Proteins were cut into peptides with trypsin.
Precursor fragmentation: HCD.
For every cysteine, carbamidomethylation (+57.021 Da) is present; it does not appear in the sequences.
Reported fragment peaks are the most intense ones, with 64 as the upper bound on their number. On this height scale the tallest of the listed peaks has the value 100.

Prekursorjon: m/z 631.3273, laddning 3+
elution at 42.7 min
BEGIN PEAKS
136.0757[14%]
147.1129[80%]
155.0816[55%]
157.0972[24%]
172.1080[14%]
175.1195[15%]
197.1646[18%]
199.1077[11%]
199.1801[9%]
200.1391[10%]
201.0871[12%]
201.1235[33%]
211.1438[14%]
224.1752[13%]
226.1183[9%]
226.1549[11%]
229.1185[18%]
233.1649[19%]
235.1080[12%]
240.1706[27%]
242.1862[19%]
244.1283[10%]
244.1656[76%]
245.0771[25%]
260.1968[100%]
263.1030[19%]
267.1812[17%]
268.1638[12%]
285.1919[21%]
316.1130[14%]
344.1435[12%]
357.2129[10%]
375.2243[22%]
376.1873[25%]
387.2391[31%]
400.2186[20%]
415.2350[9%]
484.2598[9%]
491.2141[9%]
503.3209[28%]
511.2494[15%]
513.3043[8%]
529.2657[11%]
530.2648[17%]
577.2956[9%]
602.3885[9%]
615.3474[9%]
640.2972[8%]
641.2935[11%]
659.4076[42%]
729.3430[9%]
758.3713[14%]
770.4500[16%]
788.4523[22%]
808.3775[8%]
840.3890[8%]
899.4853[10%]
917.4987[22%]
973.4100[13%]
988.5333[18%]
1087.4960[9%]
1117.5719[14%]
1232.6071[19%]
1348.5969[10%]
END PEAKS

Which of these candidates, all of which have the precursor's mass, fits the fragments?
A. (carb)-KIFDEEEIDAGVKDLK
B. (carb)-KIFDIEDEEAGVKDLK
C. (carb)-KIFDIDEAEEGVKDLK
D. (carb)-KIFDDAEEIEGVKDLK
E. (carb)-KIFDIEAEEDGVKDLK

The answer is C.

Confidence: almost certain, 99%
Fragment ions: 147.1129 is y1 | 260.1968 is y2 | 375.2243 is y3 | 503.3209 is y4 | 602.3885 is y5 | 659.4076 is y6 | 788.4523 is y7 | 917.4987 is y8 | 988.5333 is y9 | 1117.5719 is y10 | 1232.6071 is y11 | 172.1080 is b1 | 285.1919 is b2 | 242.1862 is y2-18 | 357.2129 is y3-18 | 770.4500 is y7-18 | 899.4853 is y8-18 | 267.1812 is b2-18 | 268.1638 is b2-17 | 415.2350 is b3-17 | 530.2648 is b4-17 | 758.3713 is b6-17 | 1087.4960 is b9-17 | 808.3775 is b14-17^2 | 157.0972 is int(GV) | 201.0871 is int(EA) | 201.1235 is int(DI-28) | 229.1185 is int(DI) | 235.1080 is int(FD-28) | 244.1283 is int(KD) | 245.0771 is int(DE) | 263.1030 is int(FD) | 316.1130 is int(DEA) | 344.1435 is int(DID) | 376.1873 is int(IFD) | 400.2186 is int(GVKD) | 491.2141 is int(FDID)